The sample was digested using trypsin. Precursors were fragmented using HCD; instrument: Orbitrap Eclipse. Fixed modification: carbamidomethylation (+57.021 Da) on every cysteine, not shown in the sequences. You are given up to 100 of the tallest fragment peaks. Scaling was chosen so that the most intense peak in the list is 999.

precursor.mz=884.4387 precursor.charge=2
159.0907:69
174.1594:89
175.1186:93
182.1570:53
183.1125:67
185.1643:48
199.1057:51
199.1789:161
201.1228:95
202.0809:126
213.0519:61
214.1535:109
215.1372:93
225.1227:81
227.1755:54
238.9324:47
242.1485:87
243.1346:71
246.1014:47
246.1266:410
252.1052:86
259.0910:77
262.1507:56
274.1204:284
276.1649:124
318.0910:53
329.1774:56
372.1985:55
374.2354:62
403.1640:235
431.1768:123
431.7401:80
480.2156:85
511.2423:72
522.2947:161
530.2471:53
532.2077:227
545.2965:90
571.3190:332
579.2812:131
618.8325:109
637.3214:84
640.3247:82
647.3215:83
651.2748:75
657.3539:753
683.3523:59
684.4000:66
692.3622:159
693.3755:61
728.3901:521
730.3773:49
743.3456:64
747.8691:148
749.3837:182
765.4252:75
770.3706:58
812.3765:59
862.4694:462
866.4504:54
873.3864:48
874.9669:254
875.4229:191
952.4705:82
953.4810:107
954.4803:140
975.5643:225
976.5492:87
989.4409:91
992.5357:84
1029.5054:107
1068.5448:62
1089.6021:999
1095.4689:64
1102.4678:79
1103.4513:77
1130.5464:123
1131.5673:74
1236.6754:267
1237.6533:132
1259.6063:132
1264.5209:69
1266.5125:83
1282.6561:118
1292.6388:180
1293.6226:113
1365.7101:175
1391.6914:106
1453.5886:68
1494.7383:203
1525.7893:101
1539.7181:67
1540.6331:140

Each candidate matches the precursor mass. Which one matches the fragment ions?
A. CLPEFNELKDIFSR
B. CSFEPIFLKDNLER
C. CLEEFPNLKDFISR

Answer: C
The b and y ions that match come to 9 for A, 1 for B and 18 for C.

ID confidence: confident, 99%
Fragment assignments:
175.1186	y1
246.1266	a2
262.1507	y2
274.1204	b2
403.1640	b3
522.2947	y4
532.2077	b4
545.2965	y9++
618.8325	y10++
637.3214	y5
683.3523	y11++
747.8691	y12++
765.4252	y6
875.4229	prec-H2O++
992.5357	y8
1089.6021	y9
1131.5673	b9
1236.6754	y10
1365.7101	y11
1494.7383	y12
Likely co-fragmented peptide: HNVEVLGILSDDVETDSVAPGENLK (3+), giving y3 374.2354, b4 480.2156, b5 579.2812, y6 657.3539, y7 728.3901, b8 862.4694, y12 1259.6063, b12 1292.6388